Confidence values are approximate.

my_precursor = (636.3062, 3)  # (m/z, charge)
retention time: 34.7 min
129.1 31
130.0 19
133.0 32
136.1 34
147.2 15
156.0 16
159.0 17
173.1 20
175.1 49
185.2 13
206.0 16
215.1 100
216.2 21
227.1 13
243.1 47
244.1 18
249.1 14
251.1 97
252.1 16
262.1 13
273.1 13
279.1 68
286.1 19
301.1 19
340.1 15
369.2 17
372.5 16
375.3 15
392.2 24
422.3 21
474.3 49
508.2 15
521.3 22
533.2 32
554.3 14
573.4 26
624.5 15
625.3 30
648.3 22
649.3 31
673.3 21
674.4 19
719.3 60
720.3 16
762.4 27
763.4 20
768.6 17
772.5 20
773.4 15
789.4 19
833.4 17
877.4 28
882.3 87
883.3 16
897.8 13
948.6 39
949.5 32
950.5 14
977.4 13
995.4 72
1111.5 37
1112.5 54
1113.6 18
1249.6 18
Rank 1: LEESSLHYADIQVC[+57.0215]SR
Est. probability: 99%
Modifications: carbamidomethylation on C14
Elemental formula: C80H127N23O29S
Explained intensity: 29%
Bond coverage: 12 of 15
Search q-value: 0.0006
Neutral mass: 1905.897 Da
Annotated peaks: {"y1": 175.1, "y2": 262.1, "y3": 422.3, "y4": 521.3, "y5": 649.3, "y6": 762.4, "y7": 877.4, "y8": 948.6, "y9": 1111.5, "y13^2": 768.6, "y14^2": 833.4, "y15^2": 897.8, "b2": 243.1, "b10^2": 573.4, "a2": 215.1, "imm Y": 136.1}

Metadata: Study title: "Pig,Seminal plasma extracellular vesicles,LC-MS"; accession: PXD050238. The biological material was derived from Sus scrofa domesticus. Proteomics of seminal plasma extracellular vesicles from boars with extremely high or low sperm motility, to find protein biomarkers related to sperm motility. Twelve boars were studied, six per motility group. Recorded for this sample: strain: Yorkshire; material: seminal plasma extracellular vesicles; extract: ultracentrifugation-isolated vesicles, urea lysis, FASP trypsin digest. The proteins underwent trypsin digestion. The fragmentation method was HCD, and the measurements were made on Orbitrap Fusion. Fragments were measured at unit resolution, so match them within 0.5 m/z.